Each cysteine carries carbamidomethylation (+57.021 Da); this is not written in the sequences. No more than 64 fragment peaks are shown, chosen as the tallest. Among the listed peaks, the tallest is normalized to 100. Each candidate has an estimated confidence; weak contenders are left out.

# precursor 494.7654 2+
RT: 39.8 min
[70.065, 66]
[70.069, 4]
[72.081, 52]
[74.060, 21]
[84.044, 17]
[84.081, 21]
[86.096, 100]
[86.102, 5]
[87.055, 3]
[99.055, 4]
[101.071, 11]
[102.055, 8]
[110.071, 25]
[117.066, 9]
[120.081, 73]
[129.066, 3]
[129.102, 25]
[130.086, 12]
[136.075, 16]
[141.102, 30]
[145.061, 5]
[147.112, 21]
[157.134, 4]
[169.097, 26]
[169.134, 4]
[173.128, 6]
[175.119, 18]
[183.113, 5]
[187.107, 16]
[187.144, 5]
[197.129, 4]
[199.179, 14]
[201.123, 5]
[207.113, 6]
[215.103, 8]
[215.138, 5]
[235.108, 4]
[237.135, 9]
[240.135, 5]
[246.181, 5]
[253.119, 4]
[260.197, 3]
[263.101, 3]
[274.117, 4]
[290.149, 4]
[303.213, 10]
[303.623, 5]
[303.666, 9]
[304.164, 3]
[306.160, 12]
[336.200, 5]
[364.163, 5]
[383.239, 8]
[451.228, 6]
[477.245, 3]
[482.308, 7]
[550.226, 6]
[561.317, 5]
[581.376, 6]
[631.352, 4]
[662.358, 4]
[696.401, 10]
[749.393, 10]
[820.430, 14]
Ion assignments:
- y1, 175.119
- y4, 561.317
- y5, 662.358
- y6, 749.393
- y7, 820.430
- b2, 169.097
- b3, 240.135
- a2, 141.102
- imm(P), 70.065
- imm(T), 74.060
- imm(L/I), 86.096
Top candidate: APASTLCLR
Conf.: 98%
Theoretical neutral mass: 987.5172 Da
Mass error: -0.9 ppm
Bonds covered: 5 of 8
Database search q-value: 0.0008
Protein's organism: Homo sapiens

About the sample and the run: Organisms in this study: Caenorhabditis elegans and Homo sapiens. The sample was digested using trypsin. MS instrument: Q Exactive HF | fragmentation: HCD.